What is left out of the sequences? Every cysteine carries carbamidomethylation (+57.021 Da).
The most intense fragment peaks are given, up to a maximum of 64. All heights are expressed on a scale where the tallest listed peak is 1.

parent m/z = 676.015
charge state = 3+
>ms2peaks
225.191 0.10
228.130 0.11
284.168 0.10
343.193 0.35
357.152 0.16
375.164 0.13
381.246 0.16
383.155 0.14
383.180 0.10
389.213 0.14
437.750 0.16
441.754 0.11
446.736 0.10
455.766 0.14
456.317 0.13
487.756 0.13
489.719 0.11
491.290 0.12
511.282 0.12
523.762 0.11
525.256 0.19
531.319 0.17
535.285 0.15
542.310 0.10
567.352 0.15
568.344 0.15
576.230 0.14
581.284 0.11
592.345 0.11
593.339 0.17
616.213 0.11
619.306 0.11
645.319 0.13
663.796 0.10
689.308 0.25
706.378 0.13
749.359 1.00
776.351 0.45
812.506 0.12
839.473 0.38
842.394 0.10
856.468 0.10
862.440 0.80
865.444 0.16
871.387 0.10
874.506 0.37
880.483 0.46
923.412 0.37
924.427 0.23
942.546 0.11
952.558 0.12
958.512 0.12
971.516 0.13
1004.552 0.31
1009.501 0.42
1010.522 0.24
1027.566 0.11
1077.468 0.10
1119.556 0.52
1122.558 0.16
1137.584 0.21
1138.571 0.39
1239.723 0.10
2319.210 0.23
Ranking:
#1 KTLVSTVGSMVFSEGEAQR	likely
Measured neutral mass: 2025.023 Da
Annotated peaks:
689.308	y6
749.359	y14++
776.351	y7
842.394	y16++
856.468	b9-NH3
862.440	b17++
923.412	y8
1004.552	b10

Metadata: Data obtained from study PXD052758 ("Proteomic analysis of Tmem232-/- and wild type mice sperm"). The biological material was derived from Mus musculus. Sample details: material: sperm from caudal epididymis; time: 8 weeks old; multiplexed genotypes: Tmem232 knockout and wild type. For digestion, trypsin was used. For these measurements the instrument was timsTOF Pro. Where isotope peaks gave a fragment's charge, it was converted to its singly charged m/z.